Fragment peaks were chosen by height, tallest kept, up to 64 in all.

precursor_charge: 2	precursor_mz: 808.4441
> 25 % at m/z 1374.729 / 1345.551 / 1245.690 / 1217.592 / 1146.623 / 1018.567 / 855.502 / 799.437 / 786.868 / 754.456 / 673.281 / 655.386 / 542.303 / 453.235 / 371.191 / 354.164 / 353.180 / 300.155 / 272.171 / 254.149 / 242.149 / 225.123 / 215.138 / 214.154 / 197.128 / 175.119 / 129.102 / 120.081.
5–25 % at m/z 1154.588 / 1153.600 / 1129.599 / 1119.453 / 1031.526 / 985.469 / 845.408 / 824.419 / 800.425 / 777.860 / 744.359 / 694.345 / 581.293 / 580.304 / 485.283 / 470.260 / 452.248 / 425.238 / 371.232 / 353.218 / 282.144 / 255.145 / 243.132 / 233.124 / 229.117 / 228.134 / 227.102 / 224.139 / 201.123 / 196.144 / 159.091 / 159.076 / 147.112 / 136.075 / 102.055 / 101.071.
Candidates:
* QLEVQYTVLGNVPR [almost certain, 99%]
Molecular formula: C72H118N20O22
Calculated mass: 1614.8730 Da
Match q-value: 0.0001
Organism: Marchantia polymorpha
Observed mass: 1614.874 Da
Order not fixed by the main ion series: Q1-L2, N11-V12
Peak assignments: y1 at 175.119, y2 at 272.171, y4 at 485.283, y5 at 542.303, y6 at 655.386, y7 at 754.456, y8 at 855.502, y9 at 1018.567, y10 at 1146.623, y11 at 1245.690, y12 at 1374.729, b2 at 242.149, b3 at 371.191, b4 at 470.260, y2-17 at 255.145, y10-17 at 1129.599, b2-18 at 224.139, b2-17 at 225.123, b3-18 at 353.180, b3-17 at 354.164, b4-18 at 452.248, b4-17 at 453.235, b5-18 at 580.304, b5-17 at 581.293, b6-17 at 744.359, b7-17 at 845.408, a1 at 101.071, a2 at 214.154, p-18(2+) at 799.437, int VP at 197.128, int TV at 201.123, int LE-28 at 215.138, int VQ at 228.134, int EV at 229.117, int LE at 243.132, E immonium at 102.055, Y immonium at 136.075

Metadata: The biological material was derived from Marchantia polymorpha. The sample: run type: fraction series; material: thallus with rhizoids; pooled conditions: Tak-1, Tak-2, Mpfer-1, Mpmri-1; extract: strong cation exchange fractionation; fraction: SCX fraction 7. enzyme=trypsin. Instrument and fragmentation method: Q Exactive Plus, HCD.